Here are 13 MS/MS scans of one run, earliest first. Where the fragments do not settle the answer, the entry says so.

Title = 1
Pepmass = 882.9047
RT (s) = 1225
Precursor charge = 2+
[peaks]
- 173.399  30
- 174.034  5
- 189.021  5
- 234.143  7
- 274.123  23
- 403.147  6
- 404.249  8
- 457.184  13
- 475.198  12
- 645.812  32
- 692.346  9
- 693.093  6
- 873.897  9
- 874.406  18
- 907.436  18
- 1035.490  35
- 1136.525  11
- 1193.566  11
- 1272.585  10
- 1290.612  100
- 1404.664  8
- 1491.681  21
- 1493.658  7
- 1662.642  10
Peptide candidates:
- IC(+57.02)SNPGTGASQC(+57.02)GAGISK (very high, 99%)
Calculated mass: 1763.7931 Da
Ion assignments:
234.14  y2
404.25  y4
692.35  y7
907.44  y9
1035.49  y11
1136.53  y12
1193.57  y13
1290.61  y14
645.81  y14²⁺
1404.66  y15
1491.68  y16
274.12  b2
475.20  b4
1272.59  y14-H2O
457.18  b4-H2O
873.90  precursor-H2O²⁺
874.41  precursor-NH3²⁺

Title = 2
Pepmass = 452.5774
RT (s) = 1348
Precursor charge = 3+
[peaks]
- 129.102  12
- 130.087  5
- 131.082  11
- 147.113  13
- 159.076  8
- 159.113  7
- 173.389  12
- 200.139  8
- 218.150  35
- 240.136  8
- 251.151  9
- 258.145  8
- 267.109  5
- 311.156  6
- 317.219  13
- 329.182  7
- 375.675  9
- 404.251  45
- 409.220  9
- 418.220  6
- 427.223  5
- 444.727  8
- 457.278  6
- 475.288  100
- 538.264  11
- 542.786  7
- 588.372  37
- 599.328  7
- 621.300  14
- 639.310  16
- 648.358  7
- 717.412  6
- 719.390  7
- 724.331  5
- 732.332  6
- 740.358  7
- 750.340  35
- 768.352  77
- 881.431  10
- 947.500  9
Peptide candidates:
- GTIHETEIASVAK (very high, 99%)
Calculated mass: 1354.7092 Da
Ion assignments:
147.11  y1
218.15  y2
317.22  y3
159.11  y3²⁺
404.25  y4
475.29  y5
588.37  y6
717.41  y7
947.50  y9
542.79  y10²⁺
599.33  y11²⁺
159.08  b2
409.22  b4
538.26  b5
639.31  b6
768.35  b7
881.43  b8
129.10  y1-H2O
130.09  y1-NH3
200.14  y2-H2O
457.28  y5-H2O
621.30  b6-H2O
311.16  b6-H2O²⁺
750.34  b7-H2O
375.68  b7-H2O²⁺
131.08  a2
740.36  a7
240.14  internal ASV-H2O
251.15  internal IH
258.15  internal ASV
267.11  internal HE
329.18  internal ASVA

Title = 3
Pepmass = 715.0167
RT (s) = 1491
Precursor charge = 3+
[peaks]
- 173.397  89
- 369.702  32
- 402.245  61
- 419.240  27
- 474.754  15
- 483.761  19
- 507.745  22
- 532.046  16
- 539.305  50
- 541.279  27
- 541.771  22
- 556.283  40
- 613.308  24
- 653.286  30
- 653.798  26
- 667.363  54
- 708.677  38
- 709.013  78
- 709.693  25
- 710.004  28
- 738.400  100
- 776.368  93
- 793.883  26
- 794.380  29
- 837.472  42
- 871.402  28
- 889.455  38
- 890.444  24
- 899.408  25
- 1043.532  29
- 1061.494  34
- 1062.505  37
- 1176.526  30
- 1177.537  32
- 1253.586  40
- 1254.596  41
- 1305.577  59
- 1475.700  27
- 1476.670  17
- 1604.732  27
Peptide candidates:
- IRGNDGYIGDDEVAQHGIGR isolated at M+1 (very high, 99%)
Calculated mass: 2141.0250 Da
Ion assignments:
402.25  y4
539.31  y5
667.36  y6
738.40  y7
369.70  y7²⁺
837.47  y8
419.24  y8²⁺
483.76  y9²⁺
541.28  y10²⁺
1253.59  y12
793.88  y15²⁺
556.28  b5
613.31  b6
776.37  b7
889.46  b8
1061.49  b10
1176.53  b11
1305.58  b12
653.29  b12²⁺
1475.70  b14
899.41  b17²⁺
474.75  y9-H2O²⁺
708.68  precursor-H2O³⁺
709.01  precursor-NH3³⁺
794.38  y15²⁺ 13C
1062.51  b10 13C
1177.54  b11 13C
1254.60  y12 13C

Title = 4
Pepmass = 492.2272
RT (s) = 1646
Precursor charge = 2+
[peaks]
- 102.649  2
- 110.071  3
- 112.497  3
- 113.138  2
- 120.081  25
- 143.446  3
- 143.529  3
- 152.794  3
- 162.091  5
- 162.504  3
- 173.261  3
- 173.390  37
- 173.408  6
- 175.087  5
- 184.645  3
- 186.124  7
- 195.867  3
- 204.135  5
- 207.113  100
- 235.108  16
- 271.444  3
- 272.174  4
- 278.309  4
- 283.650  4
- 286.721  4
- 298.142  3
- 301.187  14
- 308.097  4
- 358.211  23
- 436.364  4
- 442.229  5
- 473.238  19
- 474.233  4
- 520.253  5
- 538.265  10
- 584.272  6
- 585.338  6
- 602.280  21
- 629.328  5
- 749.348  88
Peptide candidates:
- SFFEN(+0.98)GPGK (very high, 99%)
Calculated mass: 982.4396 Da
Ion assignments:
204.14  y2
301.19  y3
358.21  y4
473.24  y5
602.28  y6
749.35  y7
235.11  b2
186.12  y2-H2O
584.27  y6-H2O
207.11  a2
120.08  imm. F

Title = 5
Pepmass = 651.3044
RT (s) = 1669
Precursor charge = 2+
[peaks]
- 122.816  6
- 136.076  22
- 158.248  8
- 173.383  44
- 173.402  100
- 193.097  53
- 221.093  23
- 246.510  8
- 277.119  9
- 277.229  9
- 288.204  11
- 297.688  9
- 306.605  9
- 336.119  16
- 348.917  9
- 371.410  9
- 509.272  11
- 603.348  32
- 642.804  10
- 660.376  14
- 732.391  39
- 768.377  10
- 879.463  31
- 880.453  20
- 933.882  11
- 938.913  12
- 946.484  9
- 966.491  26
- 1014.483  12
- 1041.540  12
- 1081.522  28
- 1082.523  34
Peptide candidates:
- GYDSFQ(+0.98)AGTNLK (high, 90%)
Calculated mass: 1300.5935 Da
Ion assignments:
603.35  y6
732.39  y7
879.46  y8
966.49  y9
1081.52  y10
221.09  b2
336.12  b3
193.10  a2
277.12  internal FQ(+0.98)
136.08  imm. Y
1082.52  y10 13C

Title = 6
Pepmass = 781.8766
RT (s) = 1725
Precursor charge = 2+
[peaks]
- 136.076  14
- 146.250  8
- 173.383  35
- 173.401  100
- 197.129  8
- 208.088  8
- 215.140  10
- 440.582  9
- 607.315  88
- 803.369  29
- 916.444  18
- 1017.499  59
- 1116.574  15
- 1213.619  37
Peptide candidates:
- EGYPVTLNDAAGAER (high, 90%)
Calculated mass: 1561.7372 Da
Ion assignments:
803.37  y8
916.44  y9
1017.50  y10
1116.57  y11
1213.62  y12
607.32  y12²⁺
197.13  internal PV
215.14  internal TL
136.08  imm. Y

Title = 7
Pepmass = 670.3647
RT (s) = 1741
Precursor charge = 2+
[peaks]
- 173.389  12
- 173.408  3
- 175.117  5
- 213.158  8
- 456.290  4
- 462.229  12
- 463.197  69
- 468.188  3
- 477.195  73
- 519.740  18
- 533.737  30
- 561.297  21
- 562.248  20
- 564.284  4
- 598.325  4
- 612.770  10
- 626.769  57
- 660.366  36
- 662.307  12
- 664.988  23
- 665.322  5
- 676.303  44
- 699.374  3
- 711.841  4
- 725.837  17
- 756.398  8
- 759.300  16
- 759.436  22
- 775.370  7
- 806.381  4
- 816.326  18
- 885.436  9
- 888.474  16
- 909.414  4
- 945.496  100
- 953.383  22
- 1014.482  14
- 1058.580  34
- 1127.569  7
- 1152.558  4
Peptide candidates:
- VLIEEGNEPALR (high, 90%)
Calculated mass: 1338.7143 Da
Ion assignments:
175.12  y1
456.29  y4
699.37  y6
756.40  y7
885.44  y8
1014.48  y9
1127.57  y10
564.28  y10²⁺
213.16  b2

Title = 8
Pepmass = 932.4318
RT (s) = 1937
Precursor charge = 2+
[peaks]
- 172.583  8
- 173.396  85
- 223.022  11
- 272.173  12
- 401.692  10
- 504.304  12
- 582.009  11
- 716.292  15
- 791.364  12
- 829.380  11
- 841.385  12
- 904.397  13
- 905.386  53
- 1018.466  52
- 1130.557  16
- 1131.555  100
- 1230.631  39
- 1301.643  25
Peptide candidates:
- FDDNAAVLINDQM(+15.99)Q(+0.98)PR (low, 40%)
- FDDNAAVLINDQ(+0.98)M(+15.99)QPR (very low, 30%)
- FDDNAAVLIN(+0.98)DQM(+15.99)QPR (very low, 15%)
Ion assignments (top candidate):
272.17  y2
905.39  y7
1018.47  y8
1131.56  y9
1230.63  y10
1301.64  y11
841.39  y7-CH4SO
716.29  b7-NH3
829.38  b8-NH3

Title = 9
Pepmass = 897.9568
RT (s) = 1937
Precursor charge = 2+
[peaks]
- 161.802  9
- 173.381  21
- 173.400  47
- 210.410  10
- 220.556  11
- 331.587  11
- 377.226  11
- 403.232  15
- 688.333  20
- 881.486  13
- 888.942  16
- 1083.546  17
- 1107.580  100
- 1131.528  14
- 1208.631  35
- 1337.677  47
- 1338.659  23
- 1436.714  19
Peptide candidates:
- GAVMVETPEGPQPVEVR (high, 90%)
Calculated mass: 1793.8982 Da
Ion assignments:
403.23  y3
881.49  y8
1107.58  y10
1208.63  y11
1337.68  y12
1436.71  y13
688.33  b7
888.94  precursor-H2O²⁺

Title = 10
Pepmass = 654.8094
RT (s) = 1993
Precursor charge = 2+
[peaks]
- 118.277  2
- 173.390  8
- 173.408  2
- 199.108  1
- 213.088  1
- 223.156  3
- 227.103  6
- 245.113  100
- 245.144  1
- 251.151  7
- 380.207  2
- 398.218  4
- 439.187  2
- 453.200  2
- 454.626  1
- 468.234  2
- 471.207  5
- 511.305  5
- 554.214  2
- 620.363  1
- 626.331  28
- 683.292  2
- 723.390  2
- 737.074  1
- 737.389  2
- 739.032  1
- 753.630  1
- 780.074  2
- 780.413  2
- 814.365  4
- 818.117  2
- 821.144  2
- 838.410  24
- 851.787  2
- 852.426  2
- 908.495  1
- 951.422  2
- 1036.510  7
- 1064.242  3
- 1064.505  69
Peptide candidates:
- HIFLDPDPEPE (very high, 99%)
Calculated mass: 1307.6034 Da
Ion assignments:
245.11  y2
471.21  y4
683.29  y6
251.15  b2
398.22  b3
511.31  b4
626.33  b5
723.39  b6
838.41  b7
468.23  b8²⁺
1064.51  b9
227.10  y2-H2O
453.20  y4-H2O
380.21  b3-H2O
223.16  a2
1036.51  a9
213.09  internal DP

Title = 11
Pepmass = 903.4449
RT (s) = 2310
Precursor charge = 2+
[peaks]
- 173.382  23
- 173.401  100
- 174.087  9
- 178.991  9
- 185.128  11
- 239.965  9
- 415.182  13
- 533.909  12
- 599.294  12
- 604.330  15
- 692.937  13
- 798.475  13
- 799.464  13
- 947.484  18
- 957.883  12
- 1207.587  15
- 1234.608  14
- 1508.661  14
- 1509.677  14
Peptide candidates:
- LAIDDALM(+15.99)N(+0.98)EVSEIQK (moderate, 75%)
- none of these (very low, 25%)
Ion assignments:
604.33  y5
947.48  y8
1207.59  y10
1508.66  y13
185.13  b2
599.29  b6
415.18  internal AIDD

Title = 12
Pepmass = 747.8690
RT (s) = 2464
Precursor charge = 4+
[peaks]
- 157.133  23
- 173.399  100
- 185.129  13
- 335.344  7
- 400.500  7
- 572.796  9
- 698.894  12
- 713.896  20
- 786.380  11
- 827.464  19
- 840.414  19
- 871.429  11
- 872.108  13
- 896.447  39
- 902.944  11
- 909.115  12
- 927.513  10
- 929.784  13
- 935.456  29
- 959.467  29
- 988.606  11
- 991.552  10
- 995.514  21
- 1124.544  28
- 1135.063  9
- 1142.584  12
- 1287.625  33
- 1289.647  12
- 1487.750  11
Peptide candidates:
- LADGIGGHLSTYASSASLYEVGFNHFFK (high, 90%)
Calculated mass: 2987.4454 Da
Ion assignments:
896.45  y7
995.51  y8
1124.54  y9
1287.63  y10
1487.75  y12
840.41  y23³⁺
935.46  y26³⁺
185.13  b2
157.13  a2

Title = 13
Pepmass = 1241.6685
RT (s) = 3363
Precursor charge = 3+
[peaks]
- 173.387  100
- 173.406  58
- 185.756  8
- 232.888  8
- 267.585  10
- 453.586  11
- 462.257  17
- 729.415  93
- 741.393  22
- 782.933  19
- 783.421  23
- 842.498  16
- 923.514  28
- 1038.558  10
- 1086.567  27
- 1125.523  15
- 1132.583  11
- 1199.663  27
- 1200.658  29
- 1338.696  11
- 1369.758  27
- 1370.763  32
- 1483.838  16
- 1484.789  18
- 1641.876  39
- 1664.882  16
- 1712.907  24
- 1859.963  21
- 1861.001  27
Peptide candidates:
- LKQDQGAPLSVAEQVVSIFAGTNGLLDELPVADVTK (high, 90%)
Calculated mass: 3721.9778 Da
Ion assignments:
462.26  y4
729.42  y7
842.50  y8
1086.57  y10
1199.66  y11
1369.76  y13
1641.88  y16
1712.91  y17
1859.96  y18
741.39  b7
1038.56  b10
923.51  b18-H2O²⁺
1200.66  y11 13C
1370.76  y13 13C

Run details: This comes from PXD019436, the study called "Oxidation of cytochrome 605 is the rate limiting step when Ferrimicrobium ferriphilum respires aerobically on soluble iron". Source organism: Ferrimicrobium acidiphilum DSM 19497. The sample: run type: fraction series; strain: DSM 19497; material: cells; fraction: basic reverse phase fraction 05. The enzyme used for digestion was trypsin. Spectra from Orbitrap Fusion, fragmentation method HCD.